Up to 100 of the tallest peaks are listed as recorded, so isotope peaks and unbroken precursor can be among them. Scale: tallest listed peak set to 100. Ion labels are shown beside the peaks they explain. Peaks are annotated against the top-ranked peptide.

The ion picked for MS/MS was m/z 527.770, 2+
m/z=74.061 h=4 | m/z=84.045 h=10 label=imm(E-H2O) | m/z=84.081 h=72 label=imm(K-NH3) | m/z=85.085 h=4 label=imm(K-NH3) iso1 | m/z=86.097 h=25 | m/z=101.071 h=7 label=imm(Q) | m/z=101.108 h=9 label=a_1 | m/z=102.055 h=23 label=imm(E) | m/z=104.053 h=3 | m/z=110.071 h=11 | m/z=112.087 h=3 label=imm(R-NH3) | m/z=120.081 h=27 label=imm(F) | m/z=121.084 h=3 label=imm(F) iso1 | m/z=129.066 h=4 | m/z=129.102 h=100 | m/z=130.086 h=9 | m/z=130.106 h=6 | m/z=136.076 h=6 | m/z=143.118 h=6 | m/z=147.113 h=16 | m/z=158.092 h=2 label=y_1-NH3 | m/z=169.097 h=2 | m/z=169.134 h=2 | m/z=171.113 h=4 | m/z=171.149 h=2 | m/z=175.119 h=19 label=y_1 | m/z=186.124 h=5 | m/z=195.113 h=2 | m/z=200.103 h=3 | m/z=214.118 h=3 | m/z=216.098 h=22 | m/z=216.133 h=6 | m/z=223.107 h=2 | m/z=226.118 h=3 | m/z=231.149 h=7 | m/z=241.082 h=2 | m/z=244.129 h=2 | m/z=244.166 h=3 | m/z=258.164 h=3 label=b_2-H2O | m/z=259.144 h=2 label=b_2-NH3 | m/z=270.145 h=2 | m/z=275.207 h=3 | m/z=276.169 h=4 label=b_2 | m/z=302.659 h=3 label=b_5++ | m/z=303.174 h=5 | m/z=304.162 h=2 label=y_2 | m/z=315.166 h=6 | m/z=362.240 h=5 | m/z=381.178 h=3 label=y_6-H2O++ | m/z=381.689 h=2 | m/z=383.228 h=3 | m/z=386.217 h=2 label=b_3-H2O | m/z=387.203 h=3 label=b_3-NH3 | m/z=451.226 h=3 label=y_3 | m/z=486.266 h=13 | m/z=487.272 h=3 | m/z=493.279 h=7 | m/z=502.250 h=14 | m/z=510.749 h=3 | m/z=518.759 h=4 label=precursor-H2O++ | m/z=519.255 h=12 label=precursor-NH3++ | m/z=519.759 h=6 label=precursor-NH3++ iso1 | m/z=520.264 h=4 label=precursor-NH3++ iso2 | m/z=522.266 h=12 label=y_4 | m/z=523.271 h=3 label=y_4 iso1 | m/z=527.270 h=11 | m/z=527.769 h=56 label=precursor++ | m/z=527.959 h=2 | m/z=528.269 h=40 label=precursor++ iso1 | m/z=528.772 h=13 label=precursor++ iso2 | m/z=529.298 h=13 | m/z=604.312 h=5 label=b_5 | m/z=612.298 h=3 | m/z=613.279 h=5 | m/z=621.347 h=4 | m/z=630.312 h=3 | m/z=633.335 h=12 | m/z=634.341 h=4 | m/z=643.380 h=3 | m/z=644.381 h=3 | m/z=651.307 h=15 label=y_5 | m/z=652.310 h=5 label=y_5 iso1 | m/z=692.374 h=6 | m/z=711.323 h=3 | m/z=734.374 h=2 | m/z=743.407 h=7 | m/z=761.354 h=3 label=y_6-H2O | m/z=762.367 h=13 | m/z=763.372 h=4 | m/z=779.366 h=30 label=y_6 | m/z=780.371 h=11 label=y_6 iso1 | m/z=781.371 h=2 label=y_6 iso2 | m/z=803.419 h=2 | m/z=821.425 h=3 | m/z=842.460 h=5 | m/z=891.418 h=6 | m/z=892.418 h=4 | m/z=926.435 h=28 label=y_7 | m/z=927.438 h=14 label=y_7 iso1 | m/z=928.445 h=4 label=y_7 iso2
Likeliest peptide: KFQEAFER [almost certain, 99%]
Chemical formula: C48H71N13O14 | Share of listed intensity explained: 52% | Bonds covered: 7 of 7 | Precursor neutral mass: 1053.525 Da | Order taken from the database: none

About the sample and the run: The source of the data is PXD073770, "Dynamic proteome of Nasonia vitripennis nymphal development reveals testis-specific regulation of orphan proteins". Organism(s): Nasonia vitripennis. Protein cleavage by trypsin. Instrument: Q Exactive HF.